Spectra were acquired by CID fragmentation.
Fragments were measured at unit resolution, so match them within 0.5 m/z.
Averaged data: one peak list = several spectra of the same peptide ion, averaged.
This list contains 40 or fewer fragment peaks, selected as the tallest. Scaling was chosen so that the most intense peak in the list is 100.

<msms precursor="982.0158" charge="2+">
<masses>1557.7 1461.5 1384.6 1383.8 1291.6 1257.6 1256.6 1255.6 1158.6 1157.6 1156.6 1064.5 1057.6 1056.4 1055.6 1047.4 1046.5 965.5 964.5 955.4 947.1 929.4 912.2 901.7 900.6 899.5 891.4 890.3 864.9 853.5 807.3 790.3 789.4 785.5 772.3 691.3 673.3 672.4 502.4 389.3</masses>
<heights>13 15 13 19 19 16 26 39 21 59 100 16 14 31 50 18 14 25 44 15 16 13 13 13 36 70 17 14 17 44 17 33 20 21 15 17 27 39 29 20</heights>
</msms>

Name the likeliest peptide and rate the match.
#1 SFGNSSGAVTGVNLGILNQK (almost certain)

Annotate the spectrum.
389.3  y3
502.4  y4
672.4  y6
691.3  b8-NH3
785.5  y7
789.4  b9-H2O
790.3  b9-NH3
807.3  b9
864.9  y18++
890.3  b10-H2O
891.4  b10-NH3
899.5  y8
900.6  y8 isotope
1046.5  b12-H2O
1047.4  b12-NH3
1055.6  y10
1056.4  y10 isotope
1064.5  b12
1156.6  y11
1157.6  y11 isotope
1255.6  y12
1256.6  y12 isotope
1291.6  b14
1383.8  y14
1557.7  y16 or b17-NH3